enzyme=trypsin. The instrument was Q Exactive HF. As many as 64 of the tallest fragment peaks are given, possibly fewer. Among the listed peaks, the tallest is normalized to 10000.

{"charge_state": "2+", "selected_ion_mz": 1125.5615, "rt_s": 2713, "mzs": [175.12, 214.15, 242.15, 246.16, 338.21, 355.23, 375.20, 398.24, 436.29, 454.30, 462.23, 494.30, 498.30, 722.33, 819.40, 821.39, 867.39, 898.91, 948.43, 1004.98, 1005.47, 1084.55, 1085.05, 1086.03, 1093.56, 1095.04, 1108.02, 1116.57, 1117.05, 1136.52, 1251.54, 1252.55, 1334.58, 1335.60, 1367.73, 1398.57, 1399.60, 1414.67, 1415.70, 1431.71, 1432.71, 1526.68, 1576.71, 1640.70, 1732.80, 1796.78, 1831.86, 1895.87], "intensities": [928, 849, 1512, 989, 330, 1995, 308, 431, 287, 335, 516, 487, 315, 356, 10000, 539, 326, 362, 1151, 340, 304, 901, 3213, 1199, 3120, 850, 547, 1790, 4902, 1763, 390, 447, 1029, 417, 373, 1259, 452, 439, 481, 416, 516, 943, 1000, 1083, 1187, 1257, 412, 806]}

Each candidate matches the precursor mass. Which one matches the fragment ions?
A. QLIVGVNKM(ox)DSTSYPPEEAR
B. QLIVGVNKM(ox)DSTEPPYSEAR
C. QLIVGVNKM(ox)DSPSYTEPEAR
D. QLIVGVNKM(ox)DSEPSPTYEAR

The peptide is QLIVGVNKM(ox)DSTEPPYSEAR (B). Matched b and y ions stand at 16 for A, 20 for B, 16 for C and 16 for D.

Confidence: 0.99
Labelled peaks: y1 = 175.12, y2 = 246.16, y3 = 375.20, y4 = 462.23, y6 = 722.33, y7 = 819.40, y8 = 948.43, y10 = 1136.52, y11 = 1251.54, y12 = 1398.57, y13 = 1526.68, y14 = 1640.70, y16 = 1796.78, y16++ = 898.91, y17 = 1895.87, y18++ = 1004.98, b2 = 242.15, b3 = 355.23, b4 = 454.30, b13 = 1431.71, y12-CH4SO = 1334.58, y14-CH4SO = 1576.71, y16-CH4SO = 1732.80, y17-CH4SO = 1831.86, b3-NH3 = 338.21, b4-H2O = 436.29, b5-NH3 = 494.30, b13-NH3 = 1414.67, a2 = 214.15, precursor-CH4SO++ = 1093.56, precursor-H2O++ = 1116.57, precursor-NH3++ = 1117.05, b13 iso1 = 1432.71